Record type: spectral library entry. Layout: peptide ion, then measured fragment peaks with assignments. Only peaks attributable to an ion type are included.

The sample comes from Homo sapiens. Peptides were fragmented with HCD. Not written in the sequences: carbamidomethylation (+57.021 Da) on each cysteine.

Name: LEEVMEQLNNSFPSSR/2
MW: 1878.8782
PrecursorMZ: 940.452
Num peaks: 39
120.082 1 Imm-F
175.120 7 y1
201.124 2 internal EV-CO
215.140 6 a2
229.119 1 internal EV
243.135 15 b2
259.093 1 internal EE
262.152 4 y2
340.152 2 internal EEV-H2O
349.184 7 y3
358.163 4 internal EEV
372.178 19 b3
428.228 1 y4-H2O
443.253 4 a4
446.238 100 y4
471.248 15 b4
489.205 1 internal EEVM
593.308 14 y5
602.287 6 b5
680.339 8 y6
731.328 6 b6
794.385 7 y7
841.382 1 b7-H2O
859.386 5 b7
908.427 18 y8
931.450 3 p-H2O 2+
931.946 7 p-NH3 2+
972.486 7 b8
1021.513 14 y9
1086.531 1 b9
1132.549 1 y10-NH3
1149.572 8 y10
1200.558 1 b10
1270.554 1 b11-NH3
1278.622 10 y11
1287.595 3 b11
1409.658 10 y12
1416.660 2 b12-H2O
1417.644 4 b12-NH3
Posterior probability: 99%

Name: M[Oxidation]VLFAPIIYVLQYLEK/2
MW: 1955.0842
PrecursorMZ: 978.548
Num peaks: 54
120.048 2 a1
120.081 4 Imm-F
129.102 2 y1-H2O
136.076 2 Imm-Y
147.113 3 y1
169.097 2 internal AP
183.113 5 b2-CH4SO
183.149 7 internal PI-CO
211.144 8 internal PI
213.160 2 internal VL
219.116 65 a2
233.165 4 internal LF-CO
242.149 3 internal LQ
247.111 65 b2
258.145 3 y2-H2O
261.160 6 internal LF
263.139 2 internal YV
276.156 3 y2
277.155 4 internal IY
282.181 2 internal API
296.197 17 b3-CH4SO
324.228 9 internal PII
332.199 11 a3
342.185 7 b3-H2O
360.195 100 b3
376.223 3 internal IYV
389.242 3 y3
395.265 2 internal APII
405.213 3 internal LQY
431.265 3 internal VLFA
443.265 7 b4-CH4SO
479.269 7 a4
487.290 10 internal PIIY
489.305 2 internal IIYV
504.281 3 internal YVLQ
507.264 16 b4
514.303 11 b5-CH4SO
550.306 10 a5
552.304 8 y4
578.301 9 b5
586.360 11 internal PIIYV
662.349 2 y5-H2O
663.339 3 y5-NH3
680.362 8 y5
699.444 8 internal PIIYVL
793.446 14 y6
892.514 9 y7
1055.577 15 y8
1168.661 9 y9
1281.737 2 y10
1378.798 57 y11
1449.833 19 y12
1596.902 14 y13
1709.988 4 y14
Posterior probability: 99%

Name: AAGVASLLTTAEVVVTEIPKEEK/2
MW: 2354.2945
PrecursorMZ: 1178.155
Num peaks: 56
129.103 7 y1-H2O
143.082 3 b2
200.103 8 b3
226.155 3 internal PK
228.135 3 internal AGV
254.150 5 internal ASL-H2O
271.177 15 a4
272.161 3 internal ASL
276.156 3 y2
299.172 16 b4
342.214 7 a5
355.199 4 internal PKE
370.209 10 b5
405.197 5 y3
439.231 5 b6-H2O
457.242 7 b6
468.283 4 internal EIPK
484.241 5 internal PKEE
533.295 3 y4
542.331 10 a7
552.315 19 b7-H2O
570.326 16 b7
612.334 4 y5-H2O
630.347 100 y5
655.416 4 a8
665.399 9 b8-H2O
683.411 12 b8
700.386 3 y12 2+
743.431 17 y6
766.447 8 b9-H2O
784.458 6 b9
867.496 8 b10-H2O
872.474 7 y7
938.529 6 b11-H2O
973.521 24 y8
993.559 3 y18 2+
1029.073 2 y19 2+
1067.576 3 b12-H2O
1072.591 22 y9
1085.589 5 b12
1166.647 4 b13-H2O
1169.150 3 p-H2O 2+
1169.651 5 p-NH3 2+
1171.658 24 y10
1184.656 5 b13
1270.728 16 y11
1283.728 4 b14
1399.772 21 y12
1470.807 20 y13
1571.855 21 y14
1672.905 31 y15
1785.990 18 y16
1899.062 4 y17
1986.103 4 y18
1987.110 6 y18 isotope
2057.143 3 y19
Posterior probability: 99%

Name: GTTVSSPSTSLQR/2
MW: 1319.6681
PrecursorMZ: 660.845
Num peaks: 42
131.082 2 a2
141.067 1 b2-H2O
159.077 3 b2
173.129 15 internal TV-CO
175.120 9 y1
183.114 1 internal TV-H2O
185.093 2 internal SP
187.109 2 internal VS
201.124 10 internal TV
242.115 60 b3-H2O
260.125 17 b3
270.145 2 internal TVS-H2O
288.157 3 internal TVS
303.179 6 y2
331.199 17 a4
341.184 52 b4-H2O
359.194 23 b4
394.720 5 y7 2+
416.263 4 y3
418.231 2 a5
428.217 17 b5-H2O
438.234 2 y8 2+
446.227 13 b5
481.753 1 y9 2+
503.299 7 y4
505.265 1 a6
515.251 17 b6-H2O
531.289 3 y10 2+
533.258 12 b6
572.805 15 y11-H2O 2+
581.810 5 y11 2+
582.311 5 y11 2+ isotope
604.339 2 y5
630.315 1 b7
651.838 6 p-H2O 2+
652.335 11 p-NH3 2+
691.377 5 y6
788.429 95 y7
875.463 48 y8
944.487 3 y9-H2O
962.495 100 y9
1061.564 9 y10
Posterior probability: 99%

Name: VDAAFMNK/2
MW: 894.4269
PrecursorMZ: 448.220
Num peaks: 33
104.053 16 Imm-M
115.087 7 internal AA-CO
120.081 65 Imm-F
129.102 60 y1-H2O
130.086 20 y1-NH3
143.081 3 internal AA
147.113 36 y1
159.077 12 internal DA-CO
187.071 15 internal DA
187.108 82 a2
191.118 7 internal AF-CO
215.103 100 b2
219.113 11 internal AF
243.145 8 y2-H2O
244.129 21 y2-NH3
251.121 9 internal FM-CO
258.108 31 internal DAA
258.144 10 a3
261.156 72 y2
279.115 10 internal FM
286.139 27 b3
290.149 32 internal AAF
375.169 10 y3-NH3
392.196 54 y3
393.159 8 internal FMN
405.176 23 internal DAAF
522.237 7 y4-NH3
539.264 55 y4
610.302 36 y5
681.339 93 y6
778.353 7 y7-H2O
779.341 4 y7-NH3
796.365 93 y7
Posterior probability: 99%